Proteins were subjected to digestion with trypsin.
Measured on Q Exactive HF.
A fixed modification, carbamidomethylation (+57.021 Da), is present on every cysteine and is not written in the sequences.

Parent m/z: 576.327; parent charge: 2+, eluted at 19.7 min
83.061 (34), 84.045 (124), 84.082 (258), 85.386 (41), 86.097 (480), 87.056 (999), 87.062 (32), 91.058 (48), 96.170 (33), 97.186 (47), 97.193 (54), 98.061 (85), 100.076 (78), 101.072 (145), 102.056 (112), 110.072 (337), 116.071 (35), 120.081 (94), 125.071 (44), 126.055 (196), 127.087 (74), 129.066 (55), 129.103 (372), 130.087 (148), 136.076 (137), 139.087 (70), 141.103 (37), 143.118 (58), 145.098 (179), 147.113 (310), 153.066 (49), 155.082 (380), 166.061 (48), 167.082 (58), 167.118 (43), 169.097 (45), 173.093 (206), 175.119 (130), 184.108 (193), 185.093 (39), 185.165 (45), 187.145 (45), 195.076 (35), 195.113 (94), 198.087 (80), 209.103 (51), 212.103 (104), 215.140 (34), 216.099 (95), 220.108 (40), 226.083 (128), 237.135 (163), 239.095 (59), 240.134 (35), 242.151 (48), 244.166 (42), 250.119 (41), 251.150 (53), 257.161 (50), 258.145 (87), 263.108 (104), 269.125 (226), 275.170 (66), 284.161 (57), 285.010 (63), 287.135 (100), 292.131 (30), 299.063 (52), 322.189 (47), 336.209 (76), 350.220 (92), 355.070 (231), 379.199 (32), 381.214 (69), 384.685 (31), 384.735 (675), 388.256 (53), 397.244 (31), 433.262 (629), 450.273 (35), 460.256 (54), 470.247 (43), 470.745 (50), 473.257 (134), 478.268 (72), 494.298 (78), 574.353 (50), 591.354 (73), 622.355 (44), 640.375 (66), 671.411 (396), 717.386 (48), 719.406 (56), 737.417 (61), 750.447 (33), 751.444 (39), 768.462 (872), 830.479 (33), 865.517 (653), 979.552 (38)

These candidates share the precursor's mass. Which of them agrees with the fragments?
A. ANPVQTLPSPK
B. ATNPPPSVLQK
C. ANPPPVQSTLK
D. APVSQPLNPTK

Best fit: B
For the b and y ions, the match counts are 2 for A, 13 for B, 1 for C and 2 for D.

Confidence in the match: secure
Explained peaks:
immonium N 87.056
y7 768.462
y7^2 384.735
y8 865.517
y8^2 433.262
immonium L/I 86.097
y6 671.411
b2-18 155.082
y1-18 129.103
y1 147.113
immonium K-17 84.082
b3-18 269.125
b2 173.093
internal NP-28 184.108
a2 145.098
y1-17 130.087
immonium Q 101.072
immonium Q-17 84.045
internal NP 212.103
b3 287.135
internal TN 216.099
internal PP 195.113
y2-17 258.145
internal TN-18 198.087
internal PPSVL 494.298
y6^2 336.209
internal PPPSVL 591.354
internal PPPSV 478.268
internal PPSV 381.214
y2 275.170
internal PS-18 167.082
internal PSV 284.161
y3 388.256
y5 574.353
y2-18 257.161
internal LQ 242.151
internal PPSVLQ 622.355
internal PP-28 167.118
internal PS 185.093
y9 979.552
y7-18 750.447
internal PPPS 379.199
internal PSVL 397.244